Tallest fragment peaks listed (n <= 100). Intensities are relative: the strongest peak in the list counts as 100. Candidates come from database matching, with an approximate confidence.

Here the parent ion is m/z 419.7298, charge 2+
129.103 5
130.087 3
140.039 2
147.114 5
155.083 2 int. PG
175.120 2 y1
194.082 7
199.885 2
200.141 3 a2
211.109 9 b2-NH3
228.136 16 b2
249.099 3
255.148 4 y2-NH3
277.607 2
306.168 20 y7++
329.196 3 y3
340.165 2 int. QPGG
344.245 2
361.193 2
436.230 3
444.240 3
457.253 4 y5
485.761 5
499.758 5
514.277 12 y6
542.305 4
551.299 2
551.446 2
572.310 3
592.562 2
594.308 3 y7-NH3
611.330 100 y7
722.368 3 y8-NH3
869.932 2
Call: VQPGGAGPR - almost certain
Theoretical neutral mass: 837.4457 Da
Precursor error: -0.8 ppm
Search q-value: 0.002
Protein match: glycogenin glucosyltransferase (LOC113496976, A0A7E5VV25)
Residues: 603-611
Neutral mass: 837.445 Da

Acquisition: The sample material stems from Trichoplusia ni. Sample details: strain: High Five cells; material: purified recombinant human UBR4/KCMF1/CALM1 complex with copurified insect proteins; extract: HisTrap affinity and size-exclusion purification. Proteolytic enzyme: trypsin. Spectra from Orbitrap Exploris 480, fragmentation method HCD.